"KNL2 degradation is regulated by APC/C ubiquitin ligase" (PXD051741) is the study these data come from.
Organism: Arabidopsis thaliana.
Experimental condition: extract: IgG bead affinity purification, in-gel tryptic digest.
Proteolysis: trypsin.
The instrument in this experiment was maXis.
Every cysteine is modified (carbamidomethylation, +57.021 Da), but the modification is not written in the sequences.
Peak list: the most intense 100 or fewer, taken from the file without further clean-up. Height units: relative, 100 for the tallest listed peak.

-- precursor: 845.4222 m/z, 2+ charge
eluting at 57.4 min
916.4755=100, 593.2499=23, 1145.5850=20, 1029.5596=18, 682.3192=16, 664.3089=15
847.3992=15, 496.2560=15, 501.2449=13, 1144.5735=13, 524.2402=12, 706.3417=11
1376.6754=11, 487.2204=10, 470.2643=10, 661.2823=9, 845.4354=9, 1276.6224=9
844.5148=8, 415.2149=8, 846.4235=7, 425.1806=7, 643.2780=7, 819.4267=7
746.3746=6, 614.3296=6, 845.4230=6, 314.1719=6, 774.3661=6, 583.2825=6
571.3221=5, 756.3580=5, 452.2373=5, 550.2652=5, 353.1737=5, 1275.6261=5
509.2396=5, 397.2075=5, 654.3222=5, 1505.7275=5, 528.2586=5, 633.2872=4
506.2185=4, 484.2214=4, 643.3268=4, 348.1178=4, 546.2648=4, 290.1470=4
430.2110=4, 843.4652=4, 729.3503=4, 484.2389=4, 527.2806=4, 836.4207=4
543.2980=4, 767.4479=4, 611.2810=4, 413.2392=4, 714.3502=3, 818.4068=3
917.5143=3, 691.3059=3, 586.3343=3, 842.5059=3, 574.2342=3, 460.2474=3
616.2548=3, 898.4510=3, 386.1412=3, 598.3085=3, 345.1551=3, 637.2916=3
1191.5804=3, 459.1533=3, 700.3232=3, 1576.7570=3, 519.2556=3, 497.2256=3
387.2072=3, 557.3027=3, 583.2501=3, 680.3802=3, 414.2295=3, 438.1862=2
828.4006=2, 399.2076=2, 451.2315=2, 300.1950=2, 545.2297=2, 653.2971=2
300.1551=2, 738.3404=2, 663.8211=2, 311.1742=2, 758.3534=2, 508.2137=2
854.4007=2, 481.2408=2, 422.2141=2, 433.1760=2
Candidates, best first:
#1 LAETMDLPIISTDDR, 0.99
Molecular formula: C71H120N18O27S; Theoretical neutral mass: 1688.8291 Da; Bond coverage: 12 of 14; Stretches of unproven order: T12-D13, D14-R15
Explained peaks: 290.1470 [y2]; 314.1719 [b3]; 397.2075 [b4-18]; 415.2149 [b4]; 433.1760 [AETM internal]; 506.2185 [y4]; 528.2586 [b5-18]; 546.2648 [b5]; 593.2499 [y5]; 643.2780 [b6-18]; 661.2823 [b6]; 706.3417 [y6]; 746.3746 [a7]; 756.3580 [b7-18]; 774.3661 [b7]; 819.4267 [y7]; 836.4207 [precursor-18^2]; 845.4230 [precursor^2]; 898.4510 [y8-18]; 916.4755 [y8]; 1029.5596 [y9]; 1144.5735 [y10]; 1275.6261 [y11]; 1376.6754 [y12]; 1505.7275 [y13]; 1576.7570 [y14]